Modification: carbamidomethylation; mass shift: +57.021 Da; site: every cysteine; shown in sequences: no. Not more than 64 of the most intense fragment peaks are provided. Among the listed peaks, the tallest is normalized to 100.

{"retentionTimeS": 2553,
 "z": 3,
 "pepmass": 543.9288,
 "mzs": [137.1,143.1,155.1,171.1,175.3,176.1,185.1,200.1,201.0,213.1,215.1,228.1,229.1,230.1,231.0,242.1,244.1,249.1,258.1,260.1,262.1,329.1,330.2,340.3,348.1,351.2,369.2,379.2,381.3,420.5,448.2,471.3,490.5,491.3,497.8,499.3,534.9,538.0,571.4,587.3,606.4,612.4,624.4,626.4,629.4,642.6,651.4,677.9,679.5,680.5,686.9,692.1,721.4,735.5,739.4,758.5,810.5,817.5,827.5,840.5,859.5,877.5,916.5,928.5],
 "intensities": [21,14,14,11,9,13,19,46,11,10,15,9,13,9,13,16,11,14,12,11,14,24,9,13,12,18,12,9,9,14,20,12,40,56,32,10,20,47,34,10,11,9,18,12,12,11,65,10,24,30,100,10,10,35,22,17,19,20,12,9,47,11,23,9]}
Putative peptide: CPACFVGTITGDR(+10)R(+10)
Probability correct: 99%
Other possibilities: none
Chemical formula: C54[13C]12H108N14[15N]8O21S2; Calculated mass: 1628.7666 Da; Intensity explained: 40%; Cleavages seen: 10 of 13; Neutral mass: 1628.765 Da; Stretches of unproven order: V6-T8, G11-D12
Ion assignments:
mz,ion
176.1,y(2)²⁺
185.1,y(1)
258.1,b(2)
262.1,y(4)²⁺
329.1,b(3)
351.2,y(2)
369.2,y(6)²⁺
448.2,y(8)²⁺ or y(3)-H2O
490.5,y(13)³⁺
497.8,y(9)²⁺
538.0,prec-H2O³⁺
571.4,y(10)²⁺
624.4,y(5)
651.4,y(11)²⁺
686.9,y(12)²⁺
735.5,y(13)²⁺

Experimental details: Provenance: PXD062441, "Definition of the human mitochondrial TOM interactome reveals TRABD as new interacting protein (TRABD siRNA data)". The biological source of the sample is Homo sapiens. Conditions of this sample: strain: HEK293 Flp-In T-REx; material: whole cell lysate; medium: SILAC DMEM high glucose with 10% dialyzed FBS; time: 72 h after siRNA transfection; silac mix: TRABD siRNA versus non-targeting siRNA. Proteins were proteolysed with trypsin. Acquisition details: instrument Orbitrap Ascend, fragmentation HCD. Fragment masses are of low resolution, good to about 0.5 m/z.